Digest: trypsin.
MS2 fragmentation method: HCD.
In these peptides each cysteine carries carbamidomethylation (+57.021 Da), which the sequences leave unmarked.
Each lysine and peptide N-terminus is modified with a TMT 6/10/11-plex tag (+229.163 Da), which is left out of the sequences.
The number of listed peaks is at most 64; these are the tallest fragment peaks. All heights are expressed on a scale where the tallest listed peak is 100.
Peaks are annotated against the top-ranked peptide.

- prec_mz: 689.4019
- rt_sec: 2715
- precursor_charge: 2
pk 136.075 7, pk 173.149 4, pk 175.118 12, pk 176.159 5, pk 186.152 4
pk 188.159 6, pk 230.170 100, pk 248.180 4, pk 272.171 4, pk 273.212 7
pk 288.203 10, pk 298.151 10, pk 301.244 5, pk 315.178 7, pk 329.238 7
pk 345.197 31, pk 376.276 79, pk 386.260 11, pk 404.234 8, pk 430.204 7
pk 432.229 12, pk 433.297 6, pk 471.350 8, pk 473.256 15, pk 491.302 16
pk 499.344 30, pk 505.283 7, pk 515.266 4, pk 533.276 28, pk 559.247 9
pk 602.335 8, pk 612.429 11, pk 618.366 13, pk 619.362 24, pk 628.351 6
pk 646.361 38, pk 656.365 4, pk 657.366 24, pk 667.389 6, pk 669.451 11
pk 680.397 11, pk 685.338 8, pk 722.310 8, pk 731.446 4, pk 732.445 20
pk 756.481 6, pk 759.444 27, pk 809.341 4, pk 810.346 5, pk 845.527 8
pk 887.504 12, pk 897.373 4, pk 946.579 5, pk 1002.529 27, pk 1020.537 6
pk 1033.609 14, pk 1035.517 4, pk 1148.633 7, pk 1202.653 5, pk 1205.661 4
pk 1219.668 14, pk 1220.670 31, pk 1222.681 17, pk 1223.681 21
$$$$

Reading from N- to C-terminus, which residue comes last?
Lysine, symbol K.

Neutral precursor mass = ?
The calculation (m/z − 1.00728) × 2 returns 1376.789 Da.

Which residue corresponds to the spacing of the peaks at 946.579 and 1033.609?
The residue matching the gap of 87.030 is serine (S), residue mass 87.032.

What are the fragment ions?
intact tag	230.170
b1	345.197
y1	376.276
a2	404.234
b2	432.229
y2	491.302
a3	505.283
b3-H2O	515.266
b3	533.276
y3-NH3	602.335
a4	618.366
y3	619.362
b4-H2O	628.351
b4	646.361
precursor-H2O++	680.397
a5	731.446
y4	732.445
b5	759.444
y5	845.527
b6	887.504
y6	946.579
b7	1002.529
y7	1033.609

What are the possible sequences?
DSTLLQDK (99%)